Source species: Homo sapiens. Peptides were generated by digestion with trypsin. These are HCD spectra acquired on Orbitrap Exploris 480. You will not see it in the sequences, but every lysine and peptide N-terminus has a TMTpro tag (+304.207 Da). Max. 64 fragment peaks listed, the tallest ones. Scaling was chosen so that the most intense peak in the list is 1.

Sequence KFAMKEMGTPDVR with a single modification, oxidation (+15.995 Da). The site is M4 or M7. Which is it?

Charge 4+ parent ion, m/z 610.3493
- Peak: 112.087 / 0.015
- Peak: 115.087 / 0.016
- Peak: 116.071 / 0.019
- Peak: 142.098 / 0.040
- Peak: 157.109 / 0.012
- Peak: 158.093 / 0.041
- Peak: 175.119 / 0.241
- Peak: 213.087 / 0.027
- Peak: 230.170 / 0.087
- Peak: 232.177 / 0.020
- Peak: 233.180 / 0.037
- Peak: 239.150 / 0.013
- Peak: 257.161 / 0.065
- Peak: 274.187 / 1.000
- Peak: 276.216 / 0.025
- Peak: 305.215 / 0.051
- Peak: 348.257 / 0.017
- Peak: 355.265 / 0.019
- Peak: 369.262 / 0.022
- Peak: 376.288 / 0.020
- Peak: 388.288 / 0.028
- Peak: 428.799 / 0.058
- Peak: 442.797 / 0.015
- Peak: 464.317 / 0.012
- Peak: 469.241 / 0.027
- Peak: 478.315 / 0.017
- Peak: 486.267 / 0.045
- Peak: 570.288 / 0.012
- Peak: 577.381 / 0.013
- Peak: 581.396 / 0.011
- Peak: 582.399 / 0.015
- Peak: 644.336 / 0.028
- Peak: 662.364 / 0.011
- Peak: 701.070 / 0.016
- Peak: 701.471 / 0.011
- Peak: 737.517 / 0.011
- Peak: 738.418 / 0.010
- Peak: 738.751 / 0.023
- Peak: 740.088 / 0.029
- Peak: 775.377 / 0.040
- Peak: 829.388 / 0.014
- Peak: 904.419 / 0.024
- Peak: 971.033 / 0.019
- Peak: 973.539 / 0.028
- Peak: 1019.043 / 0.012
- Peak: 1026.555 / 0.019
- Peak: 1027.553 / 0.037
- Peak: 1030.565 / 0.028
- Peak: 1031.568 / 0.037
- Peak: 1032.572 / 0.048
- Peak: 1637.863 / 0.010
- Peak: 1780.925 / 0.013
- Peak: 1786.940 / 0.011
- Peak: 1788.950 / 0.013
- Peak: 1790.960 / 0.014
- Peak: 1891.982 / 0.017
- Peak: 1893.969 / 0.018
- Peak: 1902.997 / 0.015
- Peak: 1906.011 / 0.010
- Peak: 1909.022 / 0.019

The site turns out to be M4: KFAM[Oxidation]KEMGTPDVR. M4 fits y7 at 775.377 and y8 at 904.419; the alternative, M7, fails to.

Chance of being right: 99%
Fragment ions: 175.119 -> y1 | 274.187 -> y2 | 486.267 -> y4 | 644.336 -> y6 | 775.377 -> y7 | 904.419 -> y8 | 737.517 -> b1 | 369.262 -> b1^2+ | 442.797 -> b2^2+ | 478.315 -> b3^2+ | 157.109 -> y1-H2O | 158.093 -> y1-NH3 | 257.161 -> y2-NH3 | 469.241 -> y4-NH3 | 570.288 -> y5-NH3 | 1637.863 -> y12-CH4SO | 213.087 -> int PD | 112.087 -> Imm-R-NH3 | 305.215 -> tag ion